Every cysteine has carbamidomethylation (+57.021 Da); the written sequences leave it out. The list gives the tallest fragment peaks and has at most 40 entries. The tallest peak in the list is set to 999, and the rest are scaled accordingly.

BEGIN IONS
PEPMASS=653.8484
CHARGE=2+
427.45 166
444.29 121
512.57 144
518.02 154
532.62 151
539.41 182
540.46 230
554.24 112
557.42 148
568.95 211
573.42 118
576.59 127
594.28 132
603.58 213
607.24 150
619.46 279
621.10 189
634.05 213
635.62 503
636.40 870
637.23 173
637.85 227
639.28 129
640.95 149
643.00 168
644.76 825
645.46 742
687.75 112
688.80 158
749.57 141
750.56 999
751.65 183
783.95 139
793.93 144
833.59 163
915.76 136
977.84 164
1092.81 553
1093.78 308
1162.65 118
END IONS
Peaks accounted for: b4-17 = 427.45, b4 = 444.29, b5-18 = 539.41, b5-17 = 540.46, b5 = 557.42, y5 = 603.58, precursor-18^2 = 644.76, y6 = 750.56, y6 M+1 = 751.65, b7 = 833.59, y8 = 977.84, y9 = 1092.81, y9 M+1 = 1093.78
Ranked matches:
* LTDNLFEVIDK | very high, 99%
Precursor error: +0.5 ppm | Matched intensity: 42% | Protein's organism: Selaginella moellendorffii | Measured neutral mass: 1305.682 Da | Residues the ladder does not order: L1-T2, V8-K11

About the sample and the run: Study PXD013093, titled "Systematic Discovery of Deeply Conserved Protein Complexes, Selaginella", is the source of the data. In terms of species, the sample is from Selaginella moellendorffii. Sample conditions: run type: fraction series; material: green tissue; extract: native protein extract, size exclusion chromatography; fraction: SEC fraction 33. Proteins were cut into peptides with trypsin. These spectra were measured on Orbitrap Fusion Lumos. Low-resolution MS/MS; allow 0.5 m/z on fragment masses.